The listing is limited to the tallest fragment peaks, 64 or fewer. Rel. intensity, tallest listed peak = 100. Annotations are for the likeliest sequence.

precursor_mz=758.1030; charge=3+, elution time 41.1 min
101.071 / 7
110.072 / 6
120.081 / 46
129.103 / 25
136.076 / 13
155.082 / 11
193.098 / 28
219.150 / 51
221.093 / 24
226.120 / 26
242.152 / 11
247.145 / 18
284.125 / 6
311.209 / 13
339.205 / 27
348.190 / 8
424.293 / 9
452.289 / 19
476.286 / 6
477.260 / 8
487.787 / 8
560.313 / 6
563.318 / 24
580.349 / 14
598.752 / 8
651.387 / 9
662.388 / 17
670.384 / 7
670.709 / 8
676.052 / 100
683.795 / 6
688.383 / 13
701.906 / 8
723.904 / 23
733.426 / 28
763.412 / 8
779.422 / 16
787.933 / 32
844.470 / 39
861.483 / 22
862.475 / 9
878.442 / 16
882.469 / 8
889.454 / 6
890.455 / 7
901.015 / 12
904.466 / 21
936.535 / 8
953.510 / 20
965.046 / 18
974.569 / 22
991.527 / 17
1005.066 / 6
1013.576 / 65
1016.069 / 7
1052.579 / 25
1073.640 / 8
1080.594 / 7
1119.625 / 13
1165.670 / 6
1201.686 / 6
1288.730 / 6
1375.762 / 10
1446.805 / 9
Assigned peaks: y(3) = 348.190; y(4) = 476.286; y(5) = 563.318; y(6) = 662.388; y(7) = 733.426; y(8) = 861.483; y(9) = 974.569; y(9)²⁺ = 487.787; y(10) = 1073.640; y(12) = 1201.686; y(13) = 1288.730; y(14) = 1375.762; y(14)²⁺ = 688.383; y(15) = 1446.805; y(15)²⁺ = 723.904; y(16)²⁺ = 787.933; y(17)²⁺ = 844.470; y(18)²⁺ = 901.015; y(19)²⁺ = 936.535; y(20)²⁺ = 965.046; y(21)²⁺ = 1013.576; y(21)³⁺ = 676.052; b(2) = 247.145; y(1)-H2O = 129.103; y(16)-NH3²⁺ = 779.422; y(21)-NH3²⁺ = 1005.066; a(2) = 219.150; int(PG) = 155.082; int(PGA) = 226.120; int(LQ) = 242.152; int(PGAL) = 339.205; int(PGALL) = 452.289; int(PGALLQ) = 580.349; imm. Q = 101.071; imm. F = 120.081
Top hit: VFPGALLQASSGAVLQAVSKNSK, 0.99
Modified residues: none
Formula: C101H170N28O31
Monoisotopic mass: 2271.2587 Da
Precursor error: +12.5 ppm
Taxon: Nitratidesulfovibrio vulgaris
Precursor neutral mass: 2271.287 Da
Stretches of unproven order: V1-F2, G12-A13, N21-K23

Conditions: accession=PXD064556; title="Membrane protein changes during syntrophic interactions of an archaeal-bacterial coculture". The study's record names Nitratidesulfovibrio vulgaris str. Hildenborough and Methanococcus maripaludis S2. The sample: material: whole cells; medium: CCMA medium, anaerobic, 37 °C; time: stationary phase. The protease used was trypsin. The instrument in this experiment was Orbitrap Exploris 480; ions were fragmented by HCD.